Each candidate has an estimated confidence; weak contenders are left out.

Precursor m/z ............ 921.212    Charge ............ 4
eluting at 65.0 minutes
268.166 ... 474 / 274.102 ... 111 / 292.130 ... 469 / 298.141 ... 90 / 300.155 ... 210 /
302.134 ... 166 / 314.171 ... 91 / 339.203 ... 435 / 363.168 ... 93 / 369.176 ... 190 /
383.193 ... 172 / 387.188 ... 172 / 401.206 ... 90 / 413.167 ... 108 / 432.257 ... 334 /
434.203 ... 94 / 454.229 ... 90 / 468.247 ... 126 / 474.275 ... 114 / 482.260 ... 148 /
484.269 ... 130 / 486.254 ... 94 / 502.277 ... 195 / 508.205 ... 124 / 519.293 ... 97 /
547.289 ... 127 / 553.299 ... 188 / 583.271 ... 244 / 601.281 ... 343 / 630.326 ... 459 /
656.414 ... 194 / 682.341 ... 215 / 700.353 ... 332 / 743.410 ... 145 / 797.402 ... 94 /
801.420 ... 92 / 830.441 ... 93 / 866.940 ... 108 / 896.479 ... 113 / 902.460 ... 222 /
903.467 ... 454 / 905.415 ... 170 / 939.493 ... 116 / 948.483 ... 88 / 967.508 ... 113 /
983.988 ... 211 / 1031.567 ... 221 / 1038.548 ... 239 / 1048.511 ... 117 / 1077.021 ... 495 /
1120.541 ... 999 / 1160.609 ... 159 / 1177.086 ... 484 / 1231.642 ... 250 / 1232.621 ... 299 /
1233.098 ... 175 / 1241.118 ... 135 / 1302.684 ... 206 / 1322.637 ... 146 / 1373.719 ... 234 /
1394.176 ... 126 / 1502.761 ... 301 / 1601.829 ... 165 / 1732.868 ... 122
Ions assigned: {"int PVA": 268.166, "int SGE": 274.102, "int YQ": 292.130, "b3": 300.155, "int SVD": 302.134, "int VDV": 314.171, "int PVAA": 339.203, "int AYQ": 363.168, "b4-H2O": 369.176, "b4": 387.188, "int SVDV": 401.206, "y3": 432.257, "int AAYQ": 434.203, "b5-H2O": 468.247, "b5": 486.254, "y4": 547.289, "b6-H2O": 583.271, "b6": 601.281, "int PVAAYQ": 630.326, "b7-H2O": 682.341, "b7": 700.353, "b8": 797.402, "y14²⁺": 801.420, "y15²⁺": 866.940, "b9": 896.479, "y16²⁺": 902.460, "y7": 903.467, "b10": 967.508, "y17²⁺": 983.988, "y8": 1031.567, "b11": 1038.548, "y18²⁺": 1048.511, "y19²⁺": 1077.021, "y20²⁺": 1120.541, "y9": 1160.609, "y21²⁺": 1177.086, "y10": 1231.642, "y22²⁺": 1241.118, "y11": 1302.684, "y23²⁺": 1322.637, "y12": 1373.719, "y13": 1502.761, "y14": 1601.829, "y15": 1732.868}
Sequences that fit: {"VAESVDVPVAAYQISGEYAMVEAAAEKGWIDREK": "high"}
Mods: none
Explained intensity: 79%
Backbone bonds with an ion: 27 of 33
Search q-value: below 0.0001
Residues whose order the peaks leave open: V1-E3, G28-I30, R32-K34

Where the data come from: Species sampled: Streptomyces peucetius subsp. caesius. The proteins had been digested by trypsin. Tandem mass spectra were obtained on Q Exactive HF by means of HCD fragmentation.